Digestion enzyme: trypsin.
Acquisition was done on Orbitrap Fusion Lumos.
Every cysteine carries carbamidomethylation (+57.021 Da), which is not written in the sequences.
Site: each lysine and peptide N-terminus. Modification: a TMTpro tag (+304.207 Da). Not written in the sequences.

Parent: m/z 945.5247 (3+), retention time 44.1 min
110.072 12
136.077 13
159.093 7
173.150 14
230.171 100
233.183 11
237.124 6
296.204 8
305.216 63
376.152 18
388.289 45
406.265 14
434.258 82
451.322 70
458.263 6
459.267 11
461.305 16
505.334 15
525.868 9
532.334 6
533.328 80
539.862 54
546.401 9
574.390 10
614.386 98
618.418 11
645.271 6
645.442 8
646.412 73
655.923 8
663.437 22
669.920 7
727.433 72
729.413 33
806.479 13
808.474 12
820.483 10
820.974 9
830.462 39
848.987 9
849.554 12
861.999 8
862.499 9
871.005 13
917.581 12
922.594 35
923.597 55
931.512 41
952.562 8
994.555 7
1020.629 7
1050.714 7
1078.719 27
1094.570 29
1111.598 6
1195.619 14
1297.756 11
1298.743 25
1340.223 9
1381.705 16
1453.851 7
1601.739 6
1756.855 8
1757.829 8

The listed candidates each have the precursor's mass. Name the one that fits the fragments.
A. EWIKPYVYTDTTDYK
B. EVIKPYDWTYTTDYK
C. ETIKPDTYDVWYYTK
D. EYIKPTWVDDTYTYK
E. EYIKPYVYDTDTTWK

Choice B (EVIKPYDWTYTTDYK).

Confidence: 0.99
Fragment annotation:
* 451.32 = y1
* 614.39 = y2
* 729.41 = y3
* 830.46 = y4
* 931.51 = y5
* 1094.57 = y6
* 1195.62 = y7
* 1381.71 = y8
* 1756.86 = y11
* 434.26 = b1
* 533.33 = b2
* 646.41 = b3
* 1078.72 = b4
* 539.86 = b4 2+
* 669.92 = b6 2+
* 1453.85 = b7
* 727.43 = b7 2+
* 871.01 = b9 2+
* 862.00 = b9-H2O 2+
* 406.27 = a1
* 505.33 = a2
* 618.42 = a3
* 1050.71 = a4
* 376.15 = PYD internal
* 136.08 = immonium Y
* 159.09 = immonium W
* 305.22 = cleaved tag
* 862.50 = b9-H2O 2+ isotope